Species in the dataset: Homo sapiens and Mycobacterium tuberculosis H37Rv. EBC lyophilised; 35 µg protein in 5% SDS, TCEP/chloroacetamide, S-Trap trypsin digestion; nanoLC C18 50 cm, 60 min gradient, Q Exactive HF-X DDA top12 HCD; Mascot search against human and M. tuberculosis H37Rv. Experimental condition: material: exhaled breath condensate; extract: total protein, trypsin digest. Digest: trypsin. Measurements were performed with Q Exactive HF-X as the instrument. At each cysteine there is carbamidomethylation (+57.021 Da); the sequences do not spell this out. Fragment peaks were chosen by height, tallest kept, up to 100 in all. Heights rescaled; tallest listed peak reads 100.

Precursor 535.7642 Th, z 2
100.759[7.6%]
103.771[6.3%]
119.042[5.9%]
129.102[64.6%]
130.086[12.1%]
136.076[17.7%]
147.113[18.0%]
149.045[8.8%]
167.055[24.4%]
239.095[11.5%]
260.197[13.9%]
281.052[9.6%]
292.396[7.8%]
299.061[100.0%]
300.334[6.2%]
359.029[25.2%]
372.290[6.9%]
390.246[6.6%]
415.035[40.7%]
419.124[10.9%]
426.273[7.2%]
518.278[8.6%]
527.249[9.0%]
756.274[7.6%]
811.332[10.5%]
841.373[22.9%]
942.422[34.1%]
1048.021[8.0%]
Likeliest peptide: KTYCEELK
How sure: high
Mods: only the fixed ones
Elemental formula: C46H75N11O16S
Monoisotopic mass: 1069.5114 Da
Mass error: +2.3 ppm
Intensity explained: 43%
Bonds covered: 5 of 7
Stretches of unproven order: Y3-C4
Ion assignments: 147.113 (y1); 260.197 (y2); 518.278 (y4); 841.373 (y6); 942.422 (y7); 811.332 (b6); 129.102 (y1-H2O); 130.086 (y1-NH3); 527.249 (precursor-NH3++); 419.124 (int CEE); 136.076 (immonium Y)